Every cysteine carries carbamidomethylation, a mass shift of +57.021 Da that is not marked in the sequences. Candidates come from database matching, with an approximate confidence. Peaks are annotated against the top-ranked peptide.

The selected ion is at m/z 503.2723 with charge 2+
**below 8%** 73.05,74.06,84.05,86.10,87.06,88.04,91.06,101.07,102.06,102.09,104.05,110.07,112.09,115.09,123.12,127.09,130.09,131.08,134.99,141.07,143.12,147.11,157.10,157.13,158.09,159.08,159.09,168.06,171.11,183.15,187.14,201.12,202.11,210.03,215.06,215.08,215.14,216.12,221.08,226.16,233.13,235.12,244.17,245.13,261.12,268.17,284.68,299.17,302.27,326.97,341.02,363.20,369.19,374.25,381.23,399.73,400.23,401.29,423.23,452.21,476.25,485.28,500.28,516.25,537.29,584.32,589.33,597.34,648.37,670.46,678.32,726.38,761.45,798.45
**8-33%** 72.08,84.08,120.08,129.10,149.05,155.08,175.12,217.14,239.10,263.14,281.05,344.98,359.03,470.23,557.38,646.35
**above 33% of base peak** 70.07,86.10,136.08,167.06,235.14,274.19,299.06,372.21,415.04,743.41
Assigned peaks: imm(P) (70.07), imm(V) (72.08), imm(L/I) (86.10), imm(D) (88.04), imm(R-NH3) (112.09), imm(Y) (136.08), y1-NH3+ (158.09), y1+ (175.12), a2+ (235.14), b2-H2O+ (245.13), b2+ (263.14), int(PGL) (268.17), y2+ (274.19), y7-H2O++ (363.20), y7++ (372.21), int(PGLSD) (470.23), y4+ (476.25), y5+ (589.33), y6+ (646.35), y7-NH3+ (726.38), y7+ (743.41)
Putative IDs:
#1 VYPGLSDVR [0.99]
Mods: none
Theoretical neutral mass: 1004.5291 Da
Precursor error: +0.9 ppm
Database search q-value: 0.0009
Neutral mass: 1004.530 Da

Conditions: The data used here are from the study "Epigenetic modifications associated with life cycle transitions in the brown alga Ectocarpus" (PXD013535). Sample organism: Ectocarpus siliculosus. Sample details: strain: Ec32; material: histones from isolated nuclei; extract: acid-extracted histones, SDS-PAGE gel band, protease digest. The protease here was trypsin. Instrument: Q Exactive HF-X, HCD.